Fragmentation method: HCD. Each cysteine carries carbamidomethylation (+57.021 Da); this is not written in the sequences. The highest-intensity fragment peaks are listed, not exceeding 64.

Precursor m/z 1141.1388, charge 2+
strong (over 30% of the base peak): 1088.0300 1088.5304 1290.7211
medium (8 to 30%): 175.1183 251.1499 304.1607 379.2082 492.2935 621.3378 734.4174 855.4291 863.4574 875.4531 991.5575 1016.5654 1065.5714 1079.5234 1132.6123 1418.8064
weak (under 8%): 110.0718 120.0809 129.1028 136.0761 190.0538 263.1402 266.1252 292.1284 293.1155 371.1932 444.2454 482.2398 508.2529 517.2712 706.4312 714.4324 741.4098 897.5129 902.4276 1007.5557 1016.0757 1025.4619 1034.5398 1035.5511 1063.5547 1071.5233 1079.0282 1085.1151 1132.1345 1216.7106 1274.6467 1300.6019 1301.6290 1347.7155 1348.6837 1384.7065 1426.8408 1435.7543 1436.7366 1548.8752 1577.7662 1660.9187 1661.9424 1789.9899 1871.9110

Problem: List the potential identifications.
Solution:
1. LHQIELEKPKPIPYIYGSR | very high

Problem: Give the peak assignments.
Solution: 1290.7211 is y11 | 379.2082 is b3 | 251.1499 is b2 | 621.3378 is b5 | 863.4574 is b7 | 1065.5714 is y9 | 1418.8064 is y12 | 175.1183 is y1 | 734.4174 is b6 | 855.4291 is y7 | 492.2935 is b4 | 991.5575 is b8 | 1132.6123 is p-17^2+ | 1007.5557 is y17-17^2+ | 1789.9899 is y15 | 1660.9187 is y14 | 110.0718 is H immonium | 508.2529 is int(HQIE) | 136.0761 is Y immonium | 1016.0757 is y17^2+ | 1216.7106 is b10 | 482.2398 is y4 | 1426.8408 is b12 | 371.1932 is int(QIE) | 266.1252 is int(HQ) | 1132.1345 is p-18^2+

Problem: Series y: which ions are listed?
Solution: y1, y4, y7, y9, y11, y12, y14, y15 and y17.